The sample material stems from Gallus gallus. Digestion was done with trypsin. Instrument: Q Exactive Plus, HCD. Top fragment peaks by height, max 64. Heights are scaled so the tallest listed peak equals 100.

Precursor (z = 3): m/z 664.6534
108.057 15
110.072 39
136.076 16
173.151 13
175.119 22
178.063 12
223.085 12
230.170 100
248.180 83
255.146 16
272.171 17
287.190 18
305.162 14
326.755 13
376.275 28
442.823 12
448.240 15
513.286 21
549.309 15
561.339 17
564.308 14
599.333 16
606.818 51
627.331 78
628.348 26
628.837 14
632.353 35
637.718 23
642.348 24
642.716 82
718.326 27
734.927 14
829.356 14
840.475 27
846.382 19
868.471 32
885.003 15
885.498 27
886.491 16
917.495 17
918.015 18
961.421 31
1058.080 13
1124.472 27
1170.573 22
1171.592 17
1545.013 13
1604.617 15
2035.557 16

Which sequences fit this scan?
[+229.1629]-GPENLQYDQGC[+57.0215]QTPR
Confidence: firm

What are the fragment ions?
230.170 -> tag ion; 627.331 -> b(4); 868.471 -> b(6); 961.421 -> y(8); 840.475 -> a(6); 1124.472 -> y(9); 718.326 -> y(6); 175.119 -> y(1); 513.286 -> b(3); 846.382 -> y(7); 287.190 -> b(1); 272.171 -> y(2); 255.146 -> y(2)-NH3; 136.076 -> Y immonium; 599.333 -> a(4); 829.356 -> y(7)-NH3